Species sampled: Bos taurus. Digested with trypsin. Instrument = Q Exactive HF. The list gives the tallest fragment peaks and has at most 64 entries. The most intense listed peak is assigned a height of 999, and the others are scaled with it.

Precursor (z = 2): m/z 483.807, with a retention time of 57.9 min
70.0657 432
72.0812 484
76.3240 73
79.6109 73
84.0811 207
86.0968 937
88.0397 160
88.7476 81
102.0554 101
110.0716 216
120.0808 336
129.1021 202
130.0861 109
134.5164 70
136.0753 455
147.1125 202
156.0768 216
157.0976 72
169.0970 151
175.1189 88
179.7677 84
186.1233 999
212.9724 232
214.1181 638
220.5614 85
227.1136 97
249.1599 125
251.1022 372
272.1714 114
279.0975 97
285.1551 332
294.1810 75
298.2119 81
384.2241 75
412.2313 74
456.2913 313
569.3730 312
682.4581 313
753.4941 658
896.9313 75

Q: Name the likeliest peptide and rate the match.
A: NVALLALPR [almost certain]

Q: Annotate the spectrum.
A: imm. P at 70.0657, imm. V at 72.0812, imm. L/I at 86.0968, y(1) at 175.1189, a(2) at 186.1233, b(2) at 214.1181, y(2) at 272.1714, b(3) at 285.1551, int ALL at 298.2119, y(4) at 456.2913, y(5) at 569.3730, y(6) at 682.4581, y(7) at 753.4941

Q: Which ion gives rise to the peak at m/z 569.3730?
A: The ion at m/z 569.3730 is y(5), corresponding to the last 5 residues (LALPR), charge 1+.